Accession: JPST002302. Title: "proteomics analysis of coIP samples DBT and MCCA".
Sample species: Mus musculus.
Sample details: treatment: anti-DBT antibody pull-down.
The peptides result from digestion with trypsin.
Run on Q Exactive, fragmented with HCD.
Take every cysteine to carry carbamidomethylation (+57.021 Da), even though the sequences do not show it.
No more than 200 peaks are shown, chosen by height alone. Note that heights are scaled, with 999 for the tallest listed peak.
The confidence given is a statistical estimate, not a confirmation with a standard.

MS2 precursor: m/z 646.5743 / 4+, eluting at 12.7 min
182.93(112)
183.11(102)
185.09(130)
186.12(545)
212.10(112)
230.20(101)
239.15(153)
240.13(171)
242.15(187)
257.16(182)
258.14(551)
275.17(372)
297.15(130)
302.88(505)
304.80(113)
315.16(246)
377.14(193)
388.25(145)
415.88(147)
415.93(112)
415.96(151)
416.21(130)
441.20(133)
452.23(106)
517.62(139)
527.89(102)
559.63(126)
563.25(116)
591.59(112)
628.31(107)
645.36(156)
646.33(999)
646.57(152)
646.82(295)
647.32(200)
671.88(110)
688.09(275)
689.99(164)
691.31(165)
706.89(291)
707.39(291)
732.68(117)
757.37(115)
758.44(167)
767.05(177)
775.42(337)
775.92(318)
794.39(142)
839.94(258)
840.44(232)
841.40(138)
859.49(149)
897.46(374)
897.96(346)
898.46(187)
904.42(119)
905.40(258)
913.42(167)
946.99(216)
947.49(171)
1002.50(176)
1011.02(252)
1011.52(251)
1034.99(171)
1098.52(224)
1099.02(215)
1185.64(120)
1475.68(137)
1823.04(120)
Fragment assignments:
m/z 275.17: y2 +QK
m/z 388.25: y3 +L
m/z 758.44: y6 +LEQ
m/z 859.49: y7 +T
m/z 1185.64: y10 +PQT
m/z 706.89: y12^2 +AR
m/z 775.42: y13^2 +H
m/z 839.94: y14^2 +E
m/z 897.46: y15^2 +D
m/z 946.99: y16^2 +V
m/z 1011.02: y17^2 +Q
m/z 186.12: b2 +GK
m/z 315.16: b3 +Q[Deamidated]
m/z 563.25: b5 +TM[Oxidation]
m/z 691.31: b6 +Q
m/z 905.40: b8 +VD
m/z 913.42: b16^2
m/z 689.99: b18^3 +LE
m/z 1098.52: b19^2 +Q
m/z 732.68: b19^3
m/z 257.16: y2-H2O
m/z 258.14: y2-NH3
m/z 1002.50: y17-NH3^2
m/z 297.15: b3-H2O
m/z 841.40: b8-CH4SO
m/z 904.42: b16-H2O^2
m/z 646.57: parent^4
m/z 242.15: int QL
m/z 377.14: int TM[Oxidation]Q
m/z 646.82: parent^4 M+1
m/z 707.39: y12^2 M+1
m/z 775.92: y13^2 M+1
m/z 840.44: y14^2 M+1
m/z 897.96: y15^2 M+1
m/z 898.46: y15^2 M+2
m/z 947.49: y16^2 M+1
m/z 1011.52: y17^2 M+1
m/z 1099.02: b19^2 M+1
Best candidate: GKQ[Deamidated]TM[Oxidation]QVDEHARPQTTLEQLQK (prob. 0.98)
Formula: C107H179N33O39S
Backbone bonds with an ion: 14 of 21
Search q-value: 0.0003
Protein: 3-ketoacyl-CoA thiolase, mitochondrial (Acaa2, Q8BWT1)
Protein positions: 213-234
Taxon: Mus musculus
Residues the ladder does not order: G1-K2, T4-M5, A11-R12, P13-T15, L17-E18, Q21-K22